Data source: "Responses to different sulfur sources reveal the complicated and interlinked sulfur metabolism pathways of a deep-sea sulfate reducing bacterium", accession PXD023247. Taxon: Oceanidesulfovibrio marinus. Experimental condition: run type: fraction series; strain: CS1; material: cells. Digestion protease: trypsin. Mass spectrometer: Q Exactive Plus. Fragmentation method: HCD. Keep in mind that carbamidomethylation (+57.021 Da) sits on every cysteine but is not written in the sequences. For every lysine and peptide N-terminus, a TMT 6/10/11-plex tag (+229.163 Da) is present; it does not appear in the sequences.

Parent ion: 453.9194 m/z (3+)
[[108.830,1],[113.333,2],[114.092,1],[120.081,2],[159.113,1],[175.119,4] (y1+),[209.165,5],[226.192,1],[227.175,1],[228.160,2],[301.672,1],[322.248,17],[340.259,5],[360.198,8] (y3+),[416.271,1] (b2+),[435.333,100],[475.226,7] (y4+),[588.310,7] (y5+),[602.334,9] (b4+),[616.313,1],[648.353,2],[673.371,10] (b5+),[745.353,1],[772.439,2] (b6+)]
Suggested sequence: SVADAVLDGQR
Reliability: 0.99
Theoretical neutral mass: 1358.7357 Da
Error: +0.5 ppm
Matched intensity: 25%
Backbone bonds with an ion: 7 of 10
Protein: Cyclic dehypoxanthine futalosine synthase (mqnC, A0ABX6NMS6)
Species: Oceanidesulfovibrio marinus